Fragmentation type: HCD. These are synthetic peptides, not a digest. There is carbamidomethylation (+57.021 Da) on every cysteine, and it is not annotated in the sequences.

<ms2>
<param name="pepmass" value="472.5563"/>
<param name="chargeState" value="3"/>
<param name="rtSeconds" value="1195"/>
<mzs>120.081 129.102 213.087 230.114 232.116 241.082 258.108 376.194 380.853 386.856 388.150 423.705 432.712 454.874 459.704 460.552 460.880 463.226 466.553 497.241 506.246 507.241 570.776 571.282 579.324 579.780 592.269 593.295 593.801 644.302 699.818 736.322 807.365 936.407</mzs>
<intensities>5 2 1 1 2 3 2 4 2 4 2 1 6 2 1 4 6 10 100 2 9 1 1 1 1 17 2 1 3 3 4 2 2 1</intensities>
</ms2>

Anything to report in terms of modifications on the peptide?
Nope.

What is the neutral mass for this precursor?
With 1.00728 as the proton mass, (m/z − 1.00728) × 3 = 1414.647 Da.

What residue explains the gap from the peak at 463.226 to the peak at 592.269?
That is a gap of 129.043, so it matches glutamate (E) (residue mass 129.043).

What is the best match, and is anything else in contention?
{"QEFFKGSESSNR": "99%"}

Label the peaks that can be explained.
120.081: imm F
230.114: a2
232.116: y4++
241.082: b2-NH3
258.108: b2
376.194: y3
386.856: y10+++
388.150: b3-NH3
423.705: y8-H2O++
432.712: y8++
463.226: y4
466.553: p-H2O+++
497.241: y9-H2O++
506.246: y9++
570.776: y10-H2O++
571.282: y10-H2O++ 13C
579.780: y10++
592.269: y5
644.302: y11++
736.322: y7
807.365: b7-NH3
936.407: b8-NH3